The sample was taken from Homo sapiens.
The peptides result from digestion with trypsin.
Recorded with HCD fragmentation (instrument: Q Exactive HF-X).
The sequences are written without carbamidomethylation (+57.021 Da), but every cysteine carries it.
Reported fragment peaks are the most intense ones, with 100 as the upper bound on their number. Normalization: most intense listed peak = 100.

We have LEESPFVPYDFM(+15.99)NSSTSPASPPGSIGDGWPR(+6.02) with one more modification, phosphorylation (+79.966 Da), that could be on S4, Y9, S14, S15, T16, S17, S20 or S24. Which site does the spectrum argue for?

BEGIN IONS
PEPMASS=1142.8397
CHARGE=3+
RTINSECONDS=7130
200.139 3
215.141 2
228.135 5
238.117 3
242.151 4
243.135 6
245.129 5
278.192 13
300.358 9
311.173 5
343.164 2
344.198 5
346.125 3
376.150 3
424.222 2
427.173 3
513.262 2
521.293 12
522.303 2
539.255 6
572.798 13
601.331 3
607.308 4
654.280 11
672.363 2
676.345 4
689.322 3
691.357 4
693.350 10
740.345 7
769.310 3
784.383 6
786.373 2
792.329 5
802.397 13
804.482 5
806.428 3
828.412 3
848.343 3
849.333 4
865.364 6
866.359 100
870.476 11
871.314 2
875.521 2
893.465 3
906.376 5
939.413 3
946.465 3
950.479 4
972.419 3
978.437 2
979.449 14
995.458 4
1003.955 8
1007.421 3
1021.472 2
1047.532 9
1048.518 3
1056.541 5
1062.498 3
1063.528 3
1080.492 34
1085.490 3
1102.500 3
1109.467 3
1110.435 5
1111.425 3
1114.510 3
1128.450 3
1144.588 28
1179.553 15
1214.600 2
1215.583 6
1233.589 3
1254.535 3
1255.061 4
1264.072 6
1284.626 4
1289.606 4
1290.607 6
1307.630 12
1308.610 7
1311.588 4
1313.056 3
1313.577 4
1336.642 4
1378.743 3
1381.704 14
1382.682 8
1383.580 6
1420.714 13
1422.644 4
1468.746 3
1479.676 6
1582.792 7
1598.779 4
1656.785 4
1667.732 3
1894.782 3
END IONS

It is S20, and not S17, that fits y14++ at 740.345, y12 at 1311.588 and y14 at 1479.676. There is a fit between y14++ at 740.345, y12 at 1311.588 and y14 at 1479.676 and S20, and none between y14++ at 740.345, y12 at 1311.588 and y14 at 1479.676 and T16. Placement on S20 fits y11++ at 572.798, y10 at 1047.532 and y11 at 1144.588; placement on S24 does not. Site assignment: S20 (LEESPFVPYDFM(+15.99)NSSTSPAS(+79.97)PPGSIGDGWPR(+6.02)).

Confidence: 0.99
Peak assignments:
215.141,a2
243.135,b2
278.192,y2
343.164,int(IGDG)
344.198,int(PFV)
346.125,int(EES)
376.150,int(PYD)
521.293,y4
572.798,y11++
607.308,y12-H3PO4++
691.357,y14-H3PO4++
693.350,y6
740.345,y14++
784.383,b7-H2O
802.397,b7
806.428,y7
893.465,y8
950.479,y9
978.437,y19++
1047.532,y10
1144.588,y11
1264.072,y24-H3PO4++
1284.626,y13-H3PO4
1311.588,y12
1313.056,y24++
1381.704,y14-H3PO4
1468.746,y15-H3PO4
1479.676,y14
1656.785,y17-H3PO4
1667.732,y16